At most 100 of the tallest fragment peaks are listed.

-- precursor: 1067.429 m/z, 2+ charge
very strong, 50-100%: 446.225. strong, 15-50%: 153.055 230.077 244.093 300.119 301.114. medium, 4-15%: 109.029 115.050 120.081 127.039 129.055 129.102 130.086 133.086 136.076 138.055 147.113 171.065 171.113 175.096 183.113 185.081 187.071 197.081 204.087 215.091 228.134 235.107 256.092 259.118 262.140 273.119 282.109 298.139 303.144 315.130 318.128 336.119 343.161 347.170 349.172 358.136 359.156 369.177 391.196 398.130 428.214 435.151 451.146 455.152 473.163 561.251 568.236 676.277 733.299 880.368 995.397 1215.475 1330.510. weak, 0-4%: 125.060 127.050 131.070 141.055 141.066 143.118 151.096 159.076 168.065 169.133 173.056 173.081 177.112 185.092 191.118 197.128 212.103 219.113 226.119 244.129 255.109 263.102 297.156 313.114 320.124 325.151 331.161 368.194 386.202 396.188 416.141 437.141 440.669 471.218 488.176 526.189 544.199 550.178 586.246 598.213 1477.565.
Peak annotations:
147.11 → y1 +K
262.14 → y2 +D
349.17 → y3 +S
446.23 → y4 +P
561.25 → y5 +D
676.28 → y6 +D
733.30 → y7 +G
880.37 → y8 +F
995.40 → y9 +D
1215.48 → y11 +GY
1330.51 → y12 +D
1477.57 → y13 +F
171.11 → b2 +IG
228.13 → b3 +G
343.16 → b4 +D
471.22 → b6 +AG
586.25 → b7 +D
129.10 → y1-H2O
130.09 → y1-NH3
244.13 → y2-H2O
331.16 → y3-H2O
428.21 → y4-H2O
325.15 → b4-H2O
396.19 → b5-H2O
568.24 → b7-H2O
143.12 → a2
115.05 → int. GG
159.08 → int. DA-CO
173.06 → int. GD
185.09 → int. PS
187.07 → int. DA
191.12 → int. AF-CO
219.11 → int. AF
230.08 → int. GGD
235.11 → int. FD-CO
244.09 → int. GDA
263.10 → int. FD
282.11 → int. DPS-H2O
300.12 → int. DPS
301.11 → int. GGDA
315.13 → int. AGDA
320.12 → int. FDG
336.12 → int. DGY
435.15 → int. DFGD
451.15 → int. DGYD
120.08 → F immonium
136.08 → Y immonium
Putative IDs:
#1 IGGDAGDAFDGYDFGDDPSDK | confident
Formula: C91H124N22O38
Cleavages seen: 17 of 20
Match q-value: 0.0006
From protein: Fibrinogen gamma chain (Fgg, P02680)
Protein's organism: Rattus norvegicus
Specificity: one end was not made by the enzyme
Order not shown by the fragments: I1-G2, A5-G6, G11-Y12

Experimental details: Source species: Rattus norvegicus. Experimental condition: method: nanoLC-MS/MS, data-dependent acquisition, label-free. The sample was digested using trypsin.